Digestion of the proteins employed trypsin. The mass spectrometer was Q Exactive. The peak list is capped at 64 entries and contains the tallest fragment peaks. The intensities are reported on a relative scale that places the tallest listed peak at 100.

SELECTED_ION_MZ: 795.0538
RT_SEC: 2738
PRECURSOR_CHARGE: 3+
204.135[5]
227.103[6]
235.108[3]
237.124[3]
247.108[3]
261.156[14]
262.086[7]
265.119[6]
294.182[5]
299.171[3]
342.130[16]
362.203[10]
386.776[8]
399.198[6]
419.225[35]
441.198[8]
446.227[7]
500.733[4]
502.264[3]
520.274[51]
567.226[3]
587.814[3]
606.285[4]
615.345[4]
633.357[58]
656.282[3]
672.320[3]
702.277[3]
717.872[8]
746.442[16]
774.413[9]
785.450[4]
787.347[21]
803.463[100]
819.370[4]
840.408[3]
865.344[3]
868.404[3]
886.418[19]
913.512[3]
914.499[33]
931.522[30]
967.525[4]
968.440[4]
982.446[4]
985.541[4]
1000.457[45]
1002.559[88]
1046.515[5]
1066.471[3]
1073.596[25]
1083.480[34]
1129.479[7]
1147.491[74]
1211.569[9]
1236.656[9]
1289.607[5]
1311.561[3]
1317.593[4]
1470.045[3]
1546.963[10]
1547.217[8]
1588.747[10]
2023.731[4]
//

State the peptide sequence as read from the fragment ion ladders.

The precursor has m/z 795.0538 and charge 3+, which gives a neutral mass of 2382.140 Da.

y ladder from the C-terminus, baseline water + proton = 19.018:
y2 204.135: +185.117 = a gap consistent with G + K
y3 261.156: +57.021 = G
y4 362.203: +101.047 = T
y5 419.225: +57.022 = G
y6 520.274: +101.049 = T
y7 633.357: +113.083 = L/I
y8 746.442: +113.085 = L/I
y9 803.463: +57.021 = G
y10 931.522: +128.059 = Q
y11 1002.559: +71.037 = A
y12 1073.596: +71.037 = A
y13 1236.656: +163.060 = Y
What is left from the last y ion to MH+: 1146.49 = residues not identified by this step

b series, N-terminal residue first, counted from a proton (1.007):
b ion 446.227: +445.220 = residues not identified by this step
b ion 672.320: +226.093 = a gap consistent with E + P
b ion 787.347: +115.027 = D
b ion 886.418: +99.071 = V
b ion 1000.457: +114.039 = tentatively N, or G + G
b ion 1147.491: +147.034 = M(+15.99)

Putting the steps together: <445.220><226.093>DV<114.039>M[Oxidation]YAAQGLLTGTG<185.117>. This is not a full sequence. L is written for L/I.

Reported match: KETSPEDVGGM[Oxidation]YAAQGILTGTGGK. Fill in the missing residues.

KETS accounts for the 445.220 gap (calc. 445.217).
PE accounts for the 226.093 gap (calc. 226.095).
GG accounts for the 114.039 gap (calc. 114.043).
GK accounts for the 185.117 gap (calc. 185.116).
Peptide mass: 2382.137 Da (calculated).

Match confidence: very strong
Peaks accounted for: [(803.463, "y9"), (1002.559, "y11"), (1147.491, "b11"), (633.357, "y7"), (520.274, "y6"), (1000.457, "b10"), (419.225, "y5"), (914.499, "y10-NH3"), (931.522, "y10"), (1073.596, "y12"), (787.347, "b7"), (886.418, "b8"), (746.442, "y8"), (342.130, "internal PED"), (261.156, "y3"), (362.203, "y4"), (1236.656, "y13"), (441.198, "internal PEDV"), (262.086, "internal GGM[Oxidation]"), (446.227, "b4"), (1129.479, "b11-H2O"), (227.103, "internal PE"), (204.135, "y2"), (982.446, "b10-H2O"), (985.541, "y11-NH3"), (785.450, "y9-H2O"), (615.345, "y7-H2O"), (500.733, "b10++"), (1317.593, "b13-CH4SO"), (235.108, "internal YA"), (868.404, "b8-H2O"), (672.320, "b6"), (502.264, "y6-H2O"), (299.171, "internal QGI"), (913.512, "y10-H2O")]